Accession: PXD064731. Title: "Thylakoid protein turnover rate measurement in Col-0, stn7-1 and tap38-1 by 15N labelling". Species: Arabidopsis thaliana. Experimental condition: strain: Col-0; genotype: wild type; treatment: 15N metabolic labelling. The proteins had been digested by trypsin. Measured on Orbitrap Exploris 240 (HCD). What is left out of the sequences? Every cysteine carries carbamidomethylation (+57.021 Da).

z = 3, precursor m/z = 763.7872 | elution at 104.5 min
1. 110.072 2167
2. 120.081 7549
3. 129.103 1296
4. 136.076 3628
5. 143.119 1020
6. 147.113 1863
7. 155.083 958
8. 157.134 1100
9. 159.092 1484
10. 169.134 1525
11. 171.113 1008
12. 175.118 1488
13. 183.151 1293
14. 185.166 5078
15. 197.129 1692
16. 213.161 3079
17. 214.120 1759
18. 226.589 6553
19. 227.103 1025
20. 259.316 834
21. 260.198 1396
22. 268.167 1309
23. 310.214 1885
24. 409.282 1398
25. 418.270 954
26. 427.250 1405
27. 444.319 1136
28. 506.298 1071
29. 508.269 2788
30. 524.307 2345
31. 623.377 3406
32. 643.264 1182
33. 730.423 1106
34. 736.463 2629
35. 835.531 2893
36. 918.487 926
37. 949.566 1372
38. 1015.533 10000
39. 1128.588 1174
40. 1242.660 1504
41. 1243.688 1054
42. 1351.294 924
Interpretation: VLPVIVDVIVNLPDETEAILK (confidence 99%)
PTMs: none | Elemental formula: C106H181N23O32 | Precursor error: +6.8 ppm | Matched intensity: 54% | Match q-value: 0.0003 | Neutral mass: 2288.340 Da
Assigned peaks:
m/z 147.113: y1
m/z 260.198: y2
m/z 444.319: y4
m/z 918.487: y8
m/z 1015.533: y9
m/z 508.269: y9(2+)
m/z 1242.660: y11
m/z 213.161: b2
m/z 310.214: b3
m/z 409.282: b4
m/z 736.463: b7
m/z 835.531: b8
m/z 129.103: y1-18
m/z 185.166: a2
m/z 169.134: internal-PV-28
m/z 197.129: internal-PV
m/z 214.120: internal-VN
m/z 524.307: internal-PVIVD
m/z 623.377: internal-PVIVDV